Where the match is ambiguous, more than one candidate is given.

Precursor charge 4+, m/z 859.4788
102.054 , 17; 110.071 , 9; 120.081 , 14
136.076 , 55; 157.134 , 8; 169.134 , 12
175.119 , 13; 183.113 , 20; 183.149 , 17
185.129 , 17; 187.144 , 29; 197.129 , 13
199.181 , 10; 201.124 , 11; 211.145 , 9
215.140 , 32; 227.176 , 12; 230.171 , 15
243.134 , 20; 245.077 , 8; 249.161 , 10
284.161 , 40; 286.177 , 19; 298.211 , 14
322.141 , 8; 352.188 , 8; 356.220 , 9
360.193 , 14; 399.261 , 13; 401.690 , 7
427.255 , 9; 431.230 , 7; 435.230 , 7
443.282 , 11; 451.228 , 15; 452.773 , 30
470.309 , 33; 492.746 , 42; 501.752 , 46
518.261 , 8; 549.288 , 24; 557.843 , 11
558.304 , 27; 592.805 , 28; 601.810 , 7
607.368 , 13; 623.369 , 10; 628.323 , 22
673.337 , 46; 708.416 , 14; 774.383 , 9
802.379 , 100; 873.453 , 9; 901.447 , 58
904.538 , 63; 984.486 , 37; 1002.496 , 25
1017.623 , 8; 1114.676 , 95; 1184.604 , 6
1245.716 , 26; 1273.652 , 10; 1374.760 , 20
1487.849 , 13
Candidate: (+229.16)-GGVDDEVTLSAYITIALLEMPLPVTHPVVR - 99%
Modified residues: a TMT 6/10/11-plex tag on the N-terminus
Chemical formula: C153[13C]4H257N36[15N]O46S
Explained intensity: 78%
Bonds covered: 17 of 29
Protein match: Alpha-2-macroglobulin (A2M, Q7SIH1)
Location: 1130-1159
What each peak is: y1 +R (175.119); y4 +PVV (470.309); y5 +H (607.368); y6 +T (708.416); y8 +PV (904.538); y8++ (452.773); y9 +L (1017.623); y10 +P (1114.676); y10++ (557.843); y11 +M (1245.716); y12 +E (1374.760); y13 +L (1487.849); b3 +(+229.16)-GGV (443.282); b4 +D (558.304); b5 +D (673.337); b6 +E (802.379); b7 +V (901.447); b8 +T (1002.496); b11 +LSA (1273.652); b8-H2O (984.486); b10-H2O (1184.604); a6 (774.383); a7 (873.453); internal IA-CO (157.134); internal PV-CO (169.134); internal VT-H2O (183.113); internal PL-CO (183.149); internal IA (185.129); internal TL-CO (187.144); internal PV (197.129); internal LL-CO (199.181); internal VT (201.124); internal PL (211.145); internal TL (215.140); internal LL (227.176); internal LE (243.134); internal DE (245.077); internal TIA (286.177); internal IAL (298.211); internal SAY (322.141); internal LLE (356.220); internal ITIA (399.261); internal ALLE (427.255); imm E (102.054); imm H (110.071); imm Y (136.076); cleaved tag (230.171)

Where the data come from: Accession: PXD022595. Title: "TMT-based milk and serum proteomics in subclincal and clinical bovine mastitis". The sample material stems from Bos taurus. BCA protein assay; 35 µg protein reduced (DTT), alkylated (IAA), acetone-precipitated, trypsin-digested; TMT sixplex labelling with pooled internal standard; DDA LC-MS/MS on Q Exactive. Experimental condition: material: serum. Protease: trypsin. Acquired on Q Exactive.